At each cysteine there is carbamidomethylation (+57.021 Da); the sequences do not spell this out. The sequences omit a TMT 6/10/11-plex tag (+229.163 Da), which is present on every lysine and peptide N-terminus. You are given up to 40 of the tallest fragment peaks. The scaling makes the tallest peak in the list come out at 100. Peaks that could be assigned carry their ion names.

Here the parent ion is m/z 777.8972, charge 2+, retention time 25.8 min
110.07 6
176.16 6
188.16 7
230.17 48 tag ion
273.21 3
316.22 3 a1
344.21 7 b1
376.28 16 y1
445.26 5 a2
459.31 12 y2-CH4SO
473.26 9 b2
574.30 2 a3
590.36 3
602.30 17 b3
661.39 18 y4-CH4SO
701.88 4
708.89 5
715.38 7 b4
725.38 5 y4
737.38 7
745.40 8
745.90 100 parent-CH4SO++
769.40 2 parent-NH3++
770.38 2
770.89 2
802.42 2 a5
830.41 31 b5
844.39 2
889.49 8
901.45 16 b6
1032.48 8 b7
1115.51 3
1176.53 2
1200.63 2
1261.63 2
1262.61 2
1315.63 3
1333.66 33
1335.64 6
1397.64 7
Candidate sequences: {"NEELDAMM[+15.9949]K": "very likely, 90%", "NEELDAM[+15.9949]MK": "long shot, 10%"}
Same sequence; the site is what is uncertain.
Monoisotopic mass: 1553.7835 Da | Error: -2.4 ppm | Explained intensity: 72% | Bonds covered: 8 of 8 | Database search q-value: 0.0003 | Taxon: Homo sapiens | Precursor neutral mass: 1553.780 Da | Order not shown by the fragments: none

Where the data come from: Source organism: Homo sapiens. Recorded for this sample: run type: fraction series; material: synovial tissue; mixed groups: rheumatoid arthritis pools and osteoarthritis pools; extract: high pH reversed-phase peptide fraction. The digestion used trypsin. Fragmentation: HCD; instrument: Q Exactive.